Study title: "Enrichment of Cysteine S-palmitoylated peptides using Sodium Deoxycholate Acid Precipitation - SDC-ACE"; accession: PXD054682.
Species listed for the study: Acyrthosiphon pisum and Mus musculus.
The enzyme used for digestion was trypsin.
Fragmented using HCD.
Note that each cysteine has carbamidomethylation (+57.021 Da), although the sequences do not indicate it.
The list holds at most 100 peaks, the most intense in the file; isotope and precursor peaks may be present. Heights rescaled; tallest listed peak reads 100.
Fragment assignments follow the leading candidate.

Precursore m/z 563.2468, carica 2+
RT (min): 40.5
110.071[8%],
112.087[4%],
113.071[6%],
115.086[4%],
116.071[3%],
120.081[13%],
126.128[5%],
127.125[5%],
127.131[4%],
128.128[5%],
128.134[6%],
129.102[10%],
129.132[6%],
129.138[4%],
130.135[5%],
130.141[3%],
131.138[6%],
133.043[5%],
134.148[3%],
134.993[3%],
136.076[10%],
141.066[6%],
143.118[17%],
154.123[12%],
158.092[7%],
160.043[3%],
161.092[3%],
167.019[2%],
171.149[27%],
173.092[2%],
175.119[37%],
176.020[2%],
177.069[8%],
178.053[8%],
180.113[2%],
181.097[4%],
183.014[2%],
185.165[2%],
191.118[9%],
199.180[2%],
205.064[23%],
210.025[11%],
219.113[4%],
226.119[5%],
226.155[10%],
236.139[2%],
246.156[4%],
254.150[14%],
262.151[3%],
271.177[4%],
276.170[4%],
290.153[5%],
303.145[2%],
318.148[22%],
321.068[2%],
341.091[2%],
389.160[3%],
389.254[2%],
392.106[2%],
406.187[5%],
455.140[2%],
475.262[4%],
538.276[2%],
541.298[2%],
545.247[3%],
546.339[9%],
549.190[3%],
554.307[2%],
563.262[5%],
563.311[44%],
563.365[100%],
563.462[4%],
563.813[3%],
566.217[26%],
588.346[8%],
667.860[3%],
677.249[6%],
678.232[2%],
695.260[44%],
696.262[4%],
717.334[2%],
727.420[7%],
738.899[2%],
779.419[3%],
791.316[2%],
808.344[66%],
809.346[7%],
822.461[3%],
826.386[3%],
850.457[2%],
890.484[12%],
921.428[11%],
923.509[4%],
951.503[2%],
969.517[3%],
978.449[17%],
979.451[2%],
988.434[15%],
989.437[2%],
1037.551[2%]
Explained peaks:
112.087	Imm-R-17
133.043	Imm-C(cam)
141.066	b2-64
158.092	y1-17
175.119	y1
177.069	a2
205.064	b2
246.156	y2
254.150	b3-64
290.153	a3
318.148	b3
321.068	int CC
389.160	y3-17
392.106	int CCA
406.187	y3
549.190	y4-17
566.217	y4
677.249	y5-18
678.232	y5-17
695.260	y5
696.262	y5 13C
791.316	y6-17
808.344	y6
809.346	y6 13C
921.428	y7
978.449	y8
979.451	y8 13C
Interpretation: M(ox)GLLECCAR, 99%
PTMs: oxidation on M1
Precursor error: +1.2 ppm
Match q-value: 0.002
Protein: Myelin proteolipid protein (Plp1, P60202)
Neutral mass: 1124.479 Da
Apparently also in the isolation window: AFYRIQATR [z=2] - b2 219.113, y4 475.262, b4 538.276, y5 588.346, b6 779.419, b7 850.457, b8 951.503